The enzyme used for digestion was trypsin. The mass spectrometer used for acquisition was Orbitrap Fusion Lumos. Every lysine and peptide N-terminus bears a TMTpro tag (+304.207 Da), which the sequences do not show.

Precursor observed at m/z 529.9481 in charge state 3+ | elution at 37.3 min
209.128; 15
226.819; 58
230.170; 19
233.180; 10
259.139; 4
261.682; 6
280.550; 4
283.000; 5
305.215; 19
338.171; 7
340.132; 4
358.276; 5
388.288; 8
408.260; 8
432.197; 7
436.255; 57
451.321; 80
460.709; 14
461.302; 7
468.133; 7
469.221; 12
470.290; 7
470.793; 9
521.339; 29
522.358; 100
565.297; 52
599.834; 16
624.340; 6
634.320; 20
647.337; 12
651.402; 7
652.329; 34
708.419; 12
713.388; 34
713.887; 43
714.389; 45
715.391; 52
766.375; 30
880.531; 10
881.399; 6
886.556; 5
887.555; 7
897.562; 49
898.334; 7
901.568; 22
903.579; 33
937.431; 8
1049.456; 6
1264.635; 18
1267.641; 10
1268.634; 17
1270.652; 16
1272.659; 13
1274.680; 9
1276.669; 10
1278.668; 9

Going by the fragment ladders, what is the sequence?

The precursor ion at m/z 529.9481 carries charge 3+, so its neutral mass is 1586.822 Da.

y series, read from the C-terminus, beginning at water plus a proton (19.018):
y1 451.321: +432.303 = K(+304.21)
y2 522.358: +71.037 = A
y3 651.402: +129.044 = E
y4 708.419: +57.017 = G
Between the last y ion and the whole peptide (MH+): 879.41 = a gap, left open

We read the b series from the N-terminus, starting from a proton (1.007):
b1 436.255: +435.248 = M with the terminal +304.21
b2 565.297: +129.042 = E
b3 652.329: +87.032 = S
b4 766.375: +114.046 = N
b6 937.431: +171.056 = a gap that could be G + N
MH+ - H2O - last b ion: 632.39 = a gap, left open

Joining the ladders at b 766.375 and y 708.419: 114.04 = N

Spectrum assigned to MESNNGEAK (calc. 1586.822 Da).

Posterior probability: 0.99
Ions assigned: 451.321 = y1, 522.358 = y2, 261.682 = y2++, 651.402 = y3, 708.419 = y4, 436.255 = b1, 565.297 = b2, 652.329 = b3, 766.375 = b4, 937.431 = b6, 634.320 = b3-H2O, 1049.456 = b7-NH3, 408.260 = a1, 624.340 = a3, 305.215 = whole tag